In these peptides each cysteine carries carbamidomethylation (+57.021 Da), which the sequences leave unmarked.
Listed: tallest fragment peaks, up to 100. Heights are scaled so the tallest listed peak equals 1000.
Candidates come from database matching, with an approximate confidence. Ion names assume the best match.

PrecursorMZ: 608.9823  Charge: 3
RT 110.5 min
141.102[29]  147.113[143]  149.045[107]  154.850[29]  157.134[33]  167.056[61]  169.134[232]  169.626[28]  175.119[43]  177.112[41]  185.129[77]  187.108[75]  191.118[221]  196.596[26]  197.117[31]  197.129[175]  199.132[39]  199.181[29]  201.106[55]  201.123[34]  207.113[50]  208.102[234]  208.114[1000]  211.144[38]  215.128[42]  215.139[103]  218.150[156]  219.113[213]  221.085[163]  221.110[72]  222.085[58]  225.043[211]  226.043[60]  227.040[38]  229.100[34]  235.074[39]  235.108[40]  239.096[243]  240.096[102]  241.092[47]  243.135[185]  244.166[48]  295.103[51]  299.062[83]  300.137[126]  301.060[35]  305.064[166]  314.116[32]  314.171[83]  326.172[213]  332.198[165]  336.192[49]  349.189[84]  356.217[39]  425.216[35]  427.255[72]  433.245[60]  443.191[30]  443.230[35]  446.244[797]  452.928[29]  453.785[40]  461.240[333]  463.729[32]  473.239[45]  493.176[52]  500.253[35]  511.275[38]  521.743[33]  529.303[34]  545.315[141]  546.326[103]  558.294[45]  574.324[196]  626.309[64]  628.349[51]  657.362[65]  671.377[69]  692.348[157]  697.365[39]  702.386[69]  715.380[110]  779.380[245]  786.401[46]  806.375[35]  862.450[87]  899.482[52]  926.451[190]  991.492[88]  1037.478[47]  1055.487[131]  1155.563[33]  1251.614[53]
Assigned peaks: 147.113 is y1 +K, 218.150 is y2 +A, 349.189 is y3 +M, 446.244 is y4 +P, 545.315 is y5 +V, 692.348 is y6 +M[Oxidation], 779.380 is y7 +S, 926.451 is y8 +F, 463.729 is y8++, 1055.487 is y9 +E, 1251.614 is y11 +PV, 626.309 is y11++, 219.113 is b2 +FA, 332.198 is b3 +L, 461.240 is b4 +E, 574.324 is b5 +I, 671.377 is b6 +P, 899.482 is b8 +VE, 201.123 is y2-NH3, 628.349 is y6-CH4SO, 715.380 is y7-CH4SO, 862.450 is y8-CH4SO, 991.492 is y9-CH4SO, 1037.478 is y9-H2O, 443.230 is b4-H2O, 191.118 is a2, 433.245 is a4, 546.326 is a5, 300.137 is PMA internal, 314.171 is ALE internal, 326.172 is PVE internal, 356.217 is LEI internal, 427.255 is ALEI internal, 473.239 is PVEF internal
Assignment: FALEIPVEFSM[Oxidation]VPMAK (confidence 99%)
Modified residues: oxidation on M11 | Formula: C85H133N17O23S2 | Precursor mass error: +2.7 ppm | Explained intensity: 48% | From protein: Murinoglobulin-1 (Mug1, P28665) | Position in protein: 516-531 | Measured neutral mass: 1823.925 Da | Residues whose order the peaks leave open: F1-A2

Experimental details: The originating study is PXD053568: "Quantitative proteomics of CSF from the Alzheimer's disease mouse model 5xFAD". Sample source (organism): Mus musculus. Recorded for this sample: material: cerebrospinal fluid. Peptides were produced with trypsin as the protease. For these measurements the instrument was Q Exactive HF and fragmentation was done by HCD.